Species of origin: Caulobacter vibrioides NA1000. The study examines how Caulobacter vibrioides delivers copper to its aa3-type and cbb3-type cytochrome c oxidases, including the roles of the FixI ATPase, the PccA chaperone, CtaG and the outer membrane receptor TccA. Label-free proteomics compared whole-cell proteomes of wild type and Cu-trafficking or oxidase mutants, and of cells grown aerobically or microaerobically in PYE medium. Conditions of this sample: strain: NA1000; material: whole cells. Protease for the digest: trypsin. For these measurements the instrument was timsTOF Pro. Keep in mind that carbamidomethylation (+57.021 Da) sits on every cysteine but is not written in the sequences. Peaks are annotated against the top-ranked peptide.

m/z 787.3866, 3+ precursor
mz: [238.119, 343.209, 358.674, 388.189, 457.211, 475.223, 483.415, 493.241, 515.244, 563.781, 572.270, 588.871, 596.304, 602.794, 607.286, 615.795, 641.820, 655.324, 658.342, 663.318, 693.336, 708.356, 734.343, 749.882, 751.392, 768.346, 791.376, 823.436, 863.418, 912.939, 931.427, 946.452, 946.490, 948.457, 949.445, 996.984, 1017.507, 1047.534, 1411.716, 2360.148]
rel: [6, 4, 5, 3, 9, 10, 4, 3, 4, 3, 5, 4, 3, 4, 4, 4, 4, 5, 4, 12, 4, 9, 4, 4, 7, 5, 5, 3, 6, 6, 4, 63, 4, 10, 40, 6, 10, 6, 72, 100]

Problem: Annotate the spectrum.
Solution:
| m/z | ion |
|---|---|
| 946.452 | y8 |
| 1017.507 | y9 +A |
| 1411.716 | y13 |
| 749.882 | y14^2 +S |
| 912.939 | y18^2 |
| 948.457 | y19^2 +A |
| 996.984 | y20^2 +P |
| 1047.534 | y21^2 +T |
| 734.343 | b7 |
| 791.376 | b8 +G |
| 949.445 | b10 +AS |
| 475.223 | b10^2 |
| 572.270 | b12^2 +PP |
| 615.795 | b13^2 +S |
| 358.674 | b7-18^2 |
| 931.427 | b10-18 |
| 663.318 | b14-18^2 |
| 2360.148 | p |

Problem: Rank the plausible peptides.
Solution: HETPAPTGASPPSLAPASTHMFR (0.99)